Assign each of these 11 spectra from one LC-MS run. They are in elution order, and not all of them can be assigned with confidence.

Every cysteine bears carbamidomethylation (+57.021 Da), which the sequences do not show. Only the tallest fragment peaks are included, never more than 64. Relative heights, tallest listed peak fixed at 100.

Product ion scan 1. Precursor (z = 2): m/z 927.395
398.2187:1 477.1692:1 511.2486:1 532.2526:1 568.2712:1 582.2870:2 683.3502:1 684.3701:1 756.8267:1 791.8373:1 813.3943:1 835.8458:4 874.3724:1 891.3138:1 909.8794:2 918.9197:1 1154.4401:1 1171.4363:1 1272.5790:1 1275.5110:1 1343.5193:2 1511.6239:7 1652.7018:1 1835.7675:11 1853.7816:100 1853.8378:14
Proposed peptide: SPSAPAATSSASSSTSSY[Phospho]K
Match probability: 55%
Close rivals: SPSAPAATSSASSSTSS[Phospho]YK, probability 15%
Positional isomers that this scan does not fully resolve.
Peak annotations under the best match:
ion	m/z
y(3)+	477.17
b(6)+	511.25
b(7)+	582.29
y(16)++	791.84
y(11)-NH3+	1154.44
y(11)+	1171.44
b(15)-H2O+	1272.58
y(13)+	1343.52
y(15)+	1511.62
precursor+	1853.78

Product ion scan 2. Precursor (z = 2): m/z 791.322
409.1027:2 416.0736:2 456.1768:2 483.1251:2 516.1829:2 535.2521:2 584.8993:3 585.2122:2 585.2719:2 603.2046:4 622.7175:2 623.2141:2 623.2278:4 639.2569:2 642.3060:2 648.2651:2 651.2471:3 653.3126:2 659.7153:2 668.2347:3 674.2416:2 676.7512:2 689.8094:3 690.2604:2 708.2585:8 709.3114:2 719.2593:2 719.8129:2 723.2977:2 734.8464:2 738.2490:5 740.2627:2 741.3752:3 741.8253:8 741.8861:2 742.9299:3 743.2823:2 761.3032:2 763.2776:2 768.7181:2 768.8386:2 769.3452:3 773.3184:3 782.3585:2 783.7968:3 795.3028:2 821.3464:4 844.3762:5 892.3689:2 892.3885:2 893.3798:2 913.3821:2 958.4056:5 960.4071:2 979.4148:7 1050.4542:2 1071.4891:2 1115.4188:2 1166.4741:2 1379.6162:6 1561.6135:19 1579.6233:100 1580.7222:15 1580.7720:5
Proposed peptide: EASEDASALGSSSY[Phospho]K
Match probability: 70%
Close rivals: EASEDASALGSS[Phospho]SYK, probability 5%; EASEDASALGSSS[Phospho]YK, probability 5%; EASEDASALGS[Phospho]SSYK, probability 5%
Positional isomers that this scan does not fully resolve.
Peak annotations under the best match:
ion	m/z
b(6)-H2O+	585.21
y(12)-NH3++	639.26
y(5)+	651.25
b(7)+	690.26
y(6)+	708.26
b(8)-H2O+	743.28
b(8)+	761.30
y(7)+	821.35
y(8)+	892.39
b(10)-H2O+	913.38
y(9)+	979.41
y(10)+	1050.45

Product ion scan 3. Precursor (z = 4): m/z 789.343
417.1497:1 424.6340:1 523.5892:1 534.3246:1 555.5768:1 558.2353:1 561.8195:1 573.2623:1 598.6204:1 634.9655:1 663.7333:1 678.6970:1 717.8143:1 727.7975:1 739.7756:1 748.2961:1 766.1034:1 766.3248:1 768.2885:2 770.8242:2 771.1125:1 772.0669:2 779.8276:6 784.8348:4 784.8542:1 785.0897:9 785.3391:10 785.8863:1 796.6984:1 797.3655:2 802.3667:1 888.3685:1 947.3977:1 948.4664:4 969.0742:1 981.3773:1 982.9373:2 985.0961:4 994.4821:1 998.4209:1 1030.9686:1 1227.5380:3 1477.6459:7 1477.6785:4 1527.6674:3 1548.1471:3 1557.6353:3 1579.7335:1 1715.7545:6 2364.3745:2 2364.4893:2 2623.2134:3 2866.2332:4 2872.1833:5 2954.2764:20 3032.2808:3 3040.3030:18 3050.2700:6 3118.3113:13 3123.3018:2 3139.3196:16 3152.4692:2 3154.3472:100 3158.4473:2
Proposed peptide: NSSY[Phospho]VHGGVDASGKPQEAVY[Phospho]GQNDIHHK
Match probability: 50%
Close rivals: NS[Phospho]SYVHGGVDASGKPQEAVY[Phospho]GQNDIHHK, probability 15%; NSS[Phospho]YVHGGVDASGKPQEAVY[Phospho]GQNDIHHK, probability 10%
Positional isomers that this scan does not fully resolve.
Peak annotations under the best match:
ion	m/z
b(16)+++	555.58
precursor-H2O++++	784.83
precursor-NH3++++	785.09
precursor-NH3++++ iso1	785.34
b(17)-H2O++	888.37
y(8)+	948.47
b(9)+	981.38
y(26)+++	985.10
y(14)+	1715.75
y(24)+	2623.21
y(25)+	2866.23
y(27)+	3040.30
precursor+	3154.35

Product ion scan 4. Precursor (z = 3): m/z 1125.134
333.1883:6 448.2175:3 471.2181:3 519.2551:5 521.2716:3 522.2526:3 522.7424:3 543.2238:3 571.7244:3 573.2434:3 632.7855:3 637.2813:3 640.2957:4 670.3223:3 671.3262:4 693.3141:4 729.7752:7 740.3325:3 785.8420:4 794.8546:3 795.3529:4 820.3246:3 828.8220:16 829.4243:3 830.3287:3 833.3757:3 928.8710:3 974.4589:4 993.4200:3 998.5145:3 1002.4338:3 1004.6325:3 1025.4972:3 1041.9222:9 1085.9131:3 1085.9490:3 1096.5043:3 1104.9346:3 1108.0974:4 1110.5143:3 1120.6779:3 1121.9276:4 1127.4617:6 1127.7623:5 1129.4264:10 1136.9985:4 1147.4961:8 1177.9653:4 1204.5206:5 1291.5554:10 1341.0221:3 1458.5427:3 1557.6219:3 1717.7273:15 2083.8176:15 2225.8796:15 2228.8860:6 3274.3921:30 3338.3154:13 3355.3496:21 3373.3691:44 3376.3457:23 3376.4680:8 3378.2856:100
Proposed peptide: QPGSTAQYDAGAGSPEAEPTDSDS[Phospho]PPSSSADASR
Match probability: 80%
Close rivals: QPGSTAQYDAGAGSPEAEPTDS[Phospho]DSPPSSSADASR, probability 10%
Positional isomers that this scan does not fully resolve.
Peak annotations under the best match:
ion	m/z
y(3)+	333.19
y(4)+	448.22
b(5)+	471.22
y(5)+	519.26
b(7)+	670.32
y(7)+	693.31
y(14)++	729.78
y(16)-NH3++	820.32
y(16)++	828.82
b(8)+	833.38
y(18)++	928.87
y(10)+	974.46
b(10)-NH3+	1002.43
y(20)++	1041.92
y(22)-H2O++	1104.93
b(12)+	1147.50
y(24)++	1177.97
b(13)+	1204.52
b(14)+	1291.56
y(14)+	1458.54
b(18)+	1717.73
precursor+	3373.37

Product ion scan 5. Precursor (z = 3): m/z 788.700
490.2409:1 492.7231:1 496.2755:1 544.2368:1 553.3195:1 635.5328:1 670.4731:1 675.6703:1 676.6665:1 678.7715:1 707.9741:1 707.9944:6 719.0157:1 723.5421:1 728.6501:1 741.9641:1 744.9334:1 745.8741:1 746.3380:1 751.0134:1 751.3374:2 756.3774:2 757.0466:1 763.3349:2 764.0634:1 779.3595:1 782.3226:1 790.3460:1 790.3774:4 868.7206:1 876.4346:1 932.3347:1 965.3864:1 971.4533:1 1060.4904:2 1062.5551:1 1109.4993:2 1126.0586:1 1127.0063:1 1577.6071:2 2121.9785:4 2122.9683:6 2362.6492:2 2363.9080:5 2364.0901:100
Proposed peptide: LEGPVSPDVEPGKEETEES[Phospho]KK
Match probability: 25%
Close rivals: LEGPVS[Phospho]PDVEPGKEETEESKK, probability 20%; LEGPVSPDVEPGKEET[Phospho]EESKK, probability 15%
Positional isomers that this scan does not fully resolve.
Peak annotations under the best match:
ion	m/z
b(5)+	496.28
y(19)+++	707.99
b(9)-H2O+	876.43
b(20)-H3PO4++	1060.49
b(20)++	1109.50
y(19)+	2121.98
y(19)+ iso1	2122.97
precursor+	2364.09

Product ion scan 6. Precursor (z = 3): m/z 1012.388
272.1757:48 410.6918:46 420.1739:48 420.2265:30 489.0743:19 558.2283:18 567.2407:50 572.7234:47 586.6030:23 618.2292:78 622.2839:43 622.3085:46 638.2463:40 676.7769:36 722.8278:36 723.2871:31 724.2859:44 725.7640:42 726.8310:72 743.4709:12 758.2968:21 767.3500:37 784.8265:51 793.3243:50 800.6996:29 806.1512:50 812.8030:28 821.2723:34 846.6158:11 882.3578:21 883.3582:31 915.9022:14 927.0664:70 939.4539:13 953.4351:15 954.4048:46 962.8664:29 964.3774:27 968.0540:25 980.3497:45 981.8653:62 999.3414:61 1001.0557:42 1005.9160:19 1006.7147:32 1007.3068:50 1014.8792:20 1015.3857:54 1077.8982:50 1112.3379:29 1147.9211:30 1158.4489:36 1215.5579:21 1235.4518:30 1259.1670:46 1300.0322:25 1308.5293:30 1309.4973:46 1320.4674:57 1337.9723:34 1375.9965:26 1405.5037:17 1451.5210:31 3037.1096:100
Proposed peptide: SSSSASSEASETCQSVSECSS[Phospho]PTSDWSK
Match probability: 50%
Close rivals: SSSSASSEASETCQSVSECS[Phospho]SPTSDWSK, probability 25%; SSSSASSEASETCQSVS[Phospho]ECSSPTSDWSK, probability 10%
Positional isomers that this scan does not fully resolve.
Peak annotations under the best match:
ion	m/z
y(7)++	410.69
b(5)+	420.17
y(3)+	420.23
y(5)+	622.28
y(12)-H3PO4++	676.78
b(8)+	723.29
y(12)++	725.76
y(16)++	962.87
y(17)-H3PO4++	964.38
precursor-NH3+++	1006.71
y(18)++	1077.90
y(20)-H2O++	1147.92

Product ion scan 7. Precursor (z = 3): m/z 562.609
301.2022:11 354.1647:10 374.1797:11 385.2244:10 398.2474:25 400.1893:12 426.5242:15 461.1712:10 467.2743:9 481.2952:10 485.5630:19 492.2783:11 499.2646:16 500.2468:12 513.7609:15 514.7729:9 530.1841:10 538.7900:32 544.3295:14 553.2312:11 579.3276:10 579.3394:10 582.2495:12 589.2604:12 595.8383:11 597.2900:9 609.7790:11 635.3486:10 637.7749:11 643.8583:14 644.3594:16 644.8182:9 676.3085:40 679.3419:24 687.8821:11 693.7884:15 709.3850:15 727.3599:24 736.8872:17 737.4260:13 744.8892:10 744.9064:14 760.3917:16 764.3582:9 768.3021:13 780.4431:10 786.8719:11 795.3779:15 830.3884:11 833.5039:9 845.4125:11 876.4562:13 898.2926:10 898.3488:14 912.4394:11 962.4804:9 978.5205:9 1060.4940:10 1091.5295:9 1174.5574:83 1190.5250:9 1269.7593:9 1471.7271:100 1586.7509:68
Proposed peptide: VDSPLPSDKAPT[Phospho]PPGK
Match probability: 90%
Peak annotations:
ion	m/z
y(7)++	374.18
y(4)+	398.25
y(11)-H3PO4++	538.79
y(13)-H3PO4++	643.86
y(13)-H3PO4++ iso1	644.36
y(6)+	676.31
y(14)-H2O++	727.36
y(15)-H3PO4++	744.89
y(10)-NH3+	1060.49
y(11)+	1174.56
y(14)+	1471.73
y(15)+	1586.75

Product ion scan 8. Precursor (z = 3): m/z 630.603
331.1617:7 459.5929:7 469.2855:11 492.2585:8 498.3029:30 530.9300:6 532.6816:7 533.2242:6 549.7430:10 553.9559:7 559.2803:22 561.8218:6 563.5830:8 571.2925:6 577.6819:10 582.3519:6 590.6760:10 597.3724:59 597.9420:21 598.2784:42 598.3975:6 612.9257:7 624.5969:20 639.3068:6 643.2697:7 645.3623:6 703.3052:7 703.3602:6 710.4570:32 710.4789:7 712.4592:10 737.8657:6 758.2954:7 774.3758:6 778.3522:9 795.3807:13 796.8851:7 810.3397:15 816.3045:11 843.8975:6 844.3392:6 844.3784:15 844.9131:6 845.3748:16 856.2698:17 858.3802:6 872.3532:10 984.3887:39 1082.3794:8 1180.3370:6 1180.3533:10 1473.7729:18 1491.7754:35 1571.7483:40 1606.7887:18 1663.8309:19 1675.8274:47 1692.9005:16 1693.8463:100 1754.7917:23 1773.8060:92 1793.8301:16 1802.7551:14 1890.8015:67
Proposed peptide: SDDS[Phospho]KSSS[Phospho]PELVTHLK
Match probability: 50%
Close rivals: SDDS[Phospho]KSS[Phospho]SPELVTHLK, probability 15%; SDDS[Phospho]KS[Phospho]SSPELVTHLK, probability 10%; SDDSKS[Phospho]SS[Phospho]PELVTHLK, probability 10%
Positional isomers that this scan does not fully resolve.
Peak annotations under the best match:
ion	m/z
y(4)+	498.30
b(10)++	590.68
y(5)+	597.37
precursor-H3PO4+++	597.94
precursor-H3PO4+++ iso1	598.28
precursor-H2O+++	624.60
y(11)++	639.31
y(12)++	703.36
y(6)+	710.46
y(13)-H3PO4++	737.87
y(13)-NH3++	778.35
y(14)-H3PO4++	795.38
y(14)++	844.38
b(8)-H3PO4+	856.27
b(15)++	872.35
b(10)-H3PO4+	1082.38
b(10)+	1180.34
y(15)+	1802.76

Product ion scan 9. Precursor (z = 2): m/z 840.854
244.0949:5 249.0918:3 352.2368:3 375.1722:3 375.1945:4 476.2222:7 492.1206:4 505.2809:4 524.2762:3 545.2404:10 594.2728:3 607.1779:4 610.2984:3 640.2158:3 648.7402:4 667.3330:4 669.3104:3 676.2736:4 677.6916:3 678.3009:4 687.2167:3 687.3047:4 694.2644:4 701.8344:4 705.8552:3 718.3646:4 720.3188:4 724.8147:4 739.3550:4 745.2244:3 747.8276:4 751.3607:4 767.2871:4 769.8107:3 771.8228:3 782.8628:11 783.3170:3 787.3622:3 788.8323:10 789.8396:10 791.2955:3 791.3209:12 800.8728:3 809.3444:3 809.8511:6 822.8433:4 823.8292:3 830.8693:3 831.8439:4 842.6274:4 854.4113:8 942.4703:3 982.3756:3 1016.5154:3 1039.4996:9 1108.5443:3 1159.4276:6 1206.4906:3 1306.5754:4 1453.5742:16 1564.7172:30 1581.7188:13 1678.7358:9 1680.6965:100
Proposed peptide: VQM[Oxidation]TS[Phospho]PSSTGSPMFK
Match probability: 85%
Close rivals: VQM[Oxidation]TSPS[Phospho]STGSPMFK, probability 10%
Positional isomers that this scan does not fully resolve.
Peak annotations under the best match:
ion	m/z
b(3)+	375.17
b(4)+	476.22
b(5)-H3PO4+	545.24
b(6)-CH4SO+	676.27
y(13)-H3PO4++	678.30
y(14)++	791.32
precursor-H2O++	831.84
y(8)+	854.41
b(11)+	1159.43
y(13)+	1453.57
precursor+	1680.70

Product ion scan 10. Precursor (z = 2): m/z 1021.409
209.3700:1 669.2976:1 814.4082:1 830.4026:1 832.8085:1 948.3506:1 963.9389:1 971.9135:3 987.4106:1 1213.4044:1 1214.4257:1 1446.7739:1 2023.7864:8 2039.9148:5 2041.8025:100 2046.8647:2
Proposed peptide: YTIGHAWTTDY[Phospho]GCSDSK
Match probability: 30%
Close rivals: YTIGHAWTTDYGCS[Phospho]DSK, probability 15%; YTIGHAWTTDYGCSDS[Phospho]K, probability 10%
Positional isomers that this scan does not fully resolve.
Peak annotations under the best match:
ion	m/z
y(14)++	832.81
b(16)++	948.35
y(10)+	1213.40
precursor+	2041.80

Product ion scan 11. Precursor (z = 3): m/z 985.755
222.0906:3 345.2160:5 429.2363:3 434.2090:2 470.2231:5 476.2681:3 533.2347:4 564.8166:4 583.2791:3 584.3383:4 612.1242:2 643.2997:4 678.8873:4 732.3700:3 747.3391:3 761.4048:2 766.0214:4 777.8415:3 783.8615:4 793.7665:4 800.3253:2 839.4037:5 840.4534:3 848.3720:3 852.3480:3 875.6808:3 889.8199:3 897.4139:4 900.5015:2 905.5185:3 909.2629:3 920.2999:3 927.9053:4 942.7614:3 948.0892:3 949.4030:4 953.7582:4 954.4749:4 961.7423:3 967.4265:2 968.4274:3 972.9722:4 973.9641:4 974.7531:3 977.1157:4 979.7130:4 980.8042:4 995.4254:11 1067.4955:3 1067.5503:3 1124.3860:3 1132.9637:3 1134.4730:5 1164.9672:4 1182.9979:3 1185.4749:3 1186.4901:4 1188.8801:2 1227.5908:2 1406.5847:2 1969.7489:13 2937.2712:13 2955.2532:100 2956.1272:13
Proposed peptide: EQHLSENEPVDTNSDNNLFT[Phospho]DTDLK
Match probability: 55%
Close rivals: EQHLSENEPVDTNSDNNLFTDT[Phospho]DLK, probability 30%; EQHLSENEPVDTNS[Phospho]DNNLFTDTDLK, probability 5%
Positional isomers that this scan does not fully resolve.
Peak annotations under the best match:
ion	m/z
b(13)++	747.34
b(15)++	848.37
y(16)-H3PO4++	897.41
b(8)-H2O+	949.40
b(8)+	967.43
b(8)+ iso1	968.43
y(19)-H3PO4++	1067.50
b(20)++	1183.00

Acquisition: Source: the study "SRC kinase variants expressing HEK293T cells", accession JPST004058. The sample analysed here came from Homo sapiens. Conditions of this sample: strain: HEK293T; material: cell lysate; extract: TiO2 phosphopeptide enrichment. enzyme=trypsin.